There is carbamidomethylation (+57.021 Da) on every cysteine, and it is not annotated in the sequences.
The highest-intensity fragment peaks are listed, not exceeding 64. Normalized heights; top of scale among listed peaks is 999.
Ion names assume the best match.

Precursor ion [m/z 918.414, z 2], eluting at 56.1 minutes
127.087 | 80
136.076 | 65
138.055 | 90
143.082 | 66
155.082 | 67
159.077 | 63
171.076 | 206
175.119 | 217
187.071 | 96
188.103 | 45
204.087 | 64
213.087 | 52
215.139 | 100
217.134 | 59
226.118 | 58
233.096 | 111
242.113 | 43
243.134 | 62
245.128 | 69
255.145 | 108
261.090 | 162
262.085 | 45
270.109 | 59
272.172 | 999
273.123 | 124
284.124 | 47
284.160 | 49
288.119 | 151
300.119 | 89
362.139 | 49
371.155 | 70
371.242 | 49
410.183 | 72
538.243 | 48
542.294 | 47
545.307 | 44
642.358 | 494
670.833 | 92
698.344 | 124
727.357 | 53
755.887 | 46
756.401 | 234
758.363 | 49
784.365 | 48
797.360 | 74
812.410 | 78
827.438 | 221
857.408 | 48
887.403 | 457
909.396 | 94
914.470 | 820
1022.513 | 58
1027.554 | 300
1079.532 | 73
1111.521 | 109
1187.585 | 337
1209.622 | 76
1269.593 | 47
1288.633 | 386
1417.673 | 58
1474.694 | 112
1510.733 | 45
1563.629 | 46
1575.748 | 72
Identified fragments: {"159.077": "internal TG", "175.119": "y1", "187.071": "internal GE", "233.096": "a2", "255.145": "y2-NH3", "261.090": "b2", "262.085": "internal TC", "270.109": "internal ETG-H2O", "272.172": "y2", "284.160": "internal SVP", "288.119": "internal ETG", "362.139": "b3", "371.242": "y3", "545.307": "y5", "642.358": "y6", "756.401": "y7", "827.438": "y8", "914.470": "y9", "1027.554": "y10", "1187.585": "y11", "1288.633": "y12", "1417.673": "y13", "1474.694": "y14", "1575.748": "y15"}
Shortlist:
- METGETCISANPSSVPR - 99%
Modifications: only the fixed ones
Formula: C73H122N22O29S2
Calculated mass: 1834.8189 Da
Intensity explained: 62%
Species: Homo sapiens
Observed mass: 1834.813 Da
Stretches of unproven order: M1-E2

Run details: Species: Homo sapiens. Conditions of this sample: material: intervertebral disc; extract: 4M guanidine hydrochloride extract, tryptic peptides; fraction: high pH reversed-phase fraction 2. For digestion, trypsin was used. Instrument used: Orbitrap Fusion Lumos. Fragmentation used: HCD.